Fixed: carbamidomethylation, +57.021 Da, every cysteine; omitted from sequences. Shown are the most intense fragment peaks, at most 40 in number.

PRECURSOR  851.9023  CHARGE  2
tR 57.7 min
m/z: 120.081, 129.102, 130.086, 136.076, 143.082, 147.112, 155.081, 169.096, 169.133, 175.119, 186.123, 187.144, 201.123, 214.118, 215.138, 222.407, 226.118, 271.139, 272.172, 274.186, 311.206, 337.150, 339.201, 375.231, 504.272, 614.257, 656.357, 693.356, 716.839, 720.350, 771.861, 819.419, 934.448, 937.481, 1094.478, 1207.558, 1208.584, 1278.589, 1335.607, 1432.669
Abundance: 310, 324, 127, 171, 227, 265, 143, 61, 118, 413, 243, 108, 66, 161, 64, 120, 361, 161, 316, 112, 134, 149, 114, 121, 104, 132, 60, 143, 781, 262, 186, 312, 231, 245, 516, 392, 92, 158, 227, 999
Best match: AAQPGALCDVSEELSR
Match confidence: near certain
Modified residues: only the fixed ones
Calculated monoisotopic mass: 1701.7992 Da
Error: -5.4 ppm
Bonds covered: 12 of 15
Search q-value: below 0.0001
Order not fixed by the main ion series: S11-E12, L14-S15
Fragment ions: 143.082 b2; 155.081 int PG; 175.119 y1; 201.123 int LS; 226.118 int QP; 271.139 b3; 339.201 int PGAL; 375.231 y3; 504.272 y4; 614.257 int PGALCD; 716.839 y13++; 720.350 y6; 771.861 y14-H2O++; 819.419 y7; 934.448 y8; 1094.478 y9; 1207.558 y10; 1278.589 y11; 1335.607 y12; 1432.669 y13

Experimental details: The sample is from Mus musculus. Proteomic profiling of mouse male germ cells isolated at nine sub-stages of spermatogenesis, from spermatogonia through meiosis to round spermatids. Each sample's peptides were split into five high-pH fractions and each fraction was analysed three times. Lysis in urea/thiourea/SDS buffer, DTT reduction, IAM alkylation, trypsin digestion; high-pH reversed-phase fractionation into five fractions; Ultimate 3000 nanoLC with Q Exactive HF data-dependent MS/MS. The proteins were cleaved with trypsin. Note that the data were acquired on Q Exactive HF with HCD fragmentation.